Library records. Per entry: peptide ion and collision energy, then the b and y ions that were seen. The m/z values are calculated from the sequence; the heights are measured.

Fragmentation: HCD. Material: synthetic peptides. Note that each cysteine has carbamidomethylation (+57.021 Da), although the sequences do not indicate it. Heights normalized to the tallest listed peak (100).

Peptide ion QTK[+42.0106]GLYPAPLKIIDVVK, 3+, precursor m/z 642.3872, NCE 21
147.113	4% y(1)
230.114	4% b(2)
345.250	6% y(3)
400.219	2% b(3)
415.724	2% b(7)^2+
512.842	21% y(9)^2+
570.325	2% b(5)
596.887	57% y(11)^2+
678.419	100% y(12)^2+
686.445	4% y(6)
733.388	5% b(6)
734.961	12% y(13)^2+
763.471	90% y(14)^2+
790.956	5% b(14)^2+
840.490	1% b(15)^2+
848.524	29% y(15)^2+
899.048	5% y(16)^2+
901.478	2% b(8)
1024.677	5% y(9)

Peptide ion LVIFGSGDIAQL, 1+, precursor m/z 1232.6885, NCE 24
213.160	2% b(2)
260.160	7% y(2)
326.244	7% b(3)
331.198	4% y(3)
444.282	2% y(4)
473.312	7% b(4)
530.334	6% b(5)
616.330	8% y(6)
617.366	9% b(6)
674.387	7% b(7)
703.362	12% y(7)
760.384	42% y(8)
789.414	81% b(8)
902.498	100% b(9)
907.452	46% y(9)
973.535	75% b(10)
1020.536	27% y(10)
1101.594	60% b(11)

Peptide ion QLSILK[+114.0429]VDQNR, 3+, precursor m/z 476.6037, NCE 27
175.119	6% y(1)
242.150	8% b(2)
266.627	2% y(4)^2+
289.162	9% y(2)
316.162	5% y(5)^2+
329.182	3% b(3)
417.220	36% y(3)
437.230	44% y(6)^2+
442.266	3% b(4)
493.773	46% y(7)^2+
532.247	100% y(4)
550.315	6% y(8)^2+
555.350	7% b(5)
570.325	3% b(9)^2+
593.831	14% y(9)^2+
631.316	79% y(5)
650.373	2% y(10)^2+
797.488	1% b(6)
873.454	12% y(6)
986.538	5% y(7)

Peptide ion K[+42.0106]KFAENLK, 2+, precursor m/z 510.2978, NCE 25
147.113	22% y(1)
260.197	6% y(2)
299.208	42% b(2)
374.240	10% y(3)
380.703	4% b(6)^2+
425.245	5% y(7)^2+
437.245	2% b(7)^2+
446.276	10% b(3)
503.282	5% y(4)
517.313	3% b(4)
574.320	18% y(5)
646.356	9% b(5)
721.388	100% y(6)
760.399	13% b(6)
849.483	11% y(7)
873.483	22% b(7)

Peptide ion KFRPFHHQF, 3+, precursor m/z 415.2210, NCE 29
166.086	44% y(1)
294.145	15% y(2)
407.230	18% b(6)^2+
431.204	15% y(3)
475.759	77% b(7)^2+
484.746	14% y(7)^2+
539.788	27% b(8)^2+
558.280	100% y(8)^2+
568.263	3% y(4)
676.393	3% b(5)
812.384	6% y(6)
813.452	15% b(6)

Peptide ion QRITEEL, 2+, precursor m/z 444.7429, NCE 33
132.102	83% y(1)
250.153	1% b(4)^2+
261.145	3% y(2)
285.167	19% b(2)
398.251	9% b(3)
499.299	25% b(4)
628.341	100% b(5)
757.384	88% b(6)
760.420	2% y(6)